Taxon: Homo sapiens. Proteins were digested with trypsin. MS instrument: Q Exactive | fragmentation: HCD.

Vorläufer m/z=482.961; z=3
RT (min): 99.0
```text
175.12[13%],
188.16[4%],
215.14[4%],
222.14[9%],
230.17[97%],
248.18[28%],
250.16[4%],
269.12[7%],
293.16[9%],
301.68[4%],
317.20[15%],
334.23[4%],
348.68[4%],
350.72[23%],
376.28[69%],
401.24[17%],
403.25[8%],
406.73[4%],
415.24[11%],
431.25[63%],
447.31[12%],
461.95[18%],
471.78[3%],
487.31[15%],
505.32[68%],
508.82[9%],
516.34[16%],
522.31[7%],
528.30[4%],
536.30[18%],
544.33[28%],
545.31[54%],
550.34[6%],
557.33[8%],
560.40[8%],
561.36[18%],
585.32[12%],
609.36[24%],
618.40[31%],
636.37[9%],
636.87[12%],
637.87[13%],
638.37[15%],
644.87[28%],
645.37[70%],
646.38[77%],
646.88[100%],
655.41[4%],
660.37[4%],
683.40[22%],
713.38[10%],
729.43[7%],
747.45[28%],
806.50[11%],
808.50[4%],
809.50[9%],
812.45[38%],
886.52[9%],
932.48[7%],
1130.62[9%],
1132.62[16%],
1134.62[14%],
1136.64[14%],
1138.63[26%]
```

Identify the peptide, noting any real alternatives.
[TMT6plex]-SNIREIEK[TMT6plex] [very strong]

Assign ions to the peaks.
  376.28 y1
  505.32 y2
  618.40 y3
  747.45 y4
  508.82 y6++
  317.20 b1
  431.25 b2
  544.33 b3
  350.72 b4++
  415.24 b5++
  471.78 b6++
  536.30 b7++
  487.31 y2-H2O
  729.43 y4-H2O
  886.52 y5-NH3
  557.33 y7-NH3++
  683.40 b4-NH3
  812.45 b5-NH3
  406.73 b5-NH3++
  403.25 a2
  516.34 a3
  230.17 cleaved tag

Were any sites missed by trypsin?
Number missed: 1, directly after R4.

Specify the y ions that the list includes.
y1, y2, y3, y4 and y6.

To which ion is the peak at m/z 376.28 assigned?
m/z 376.28 represents y1, namely the last residue (K), charge 1+.

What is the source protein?
Syntaxin-17 (STX17, P56962), residues 67 to 74.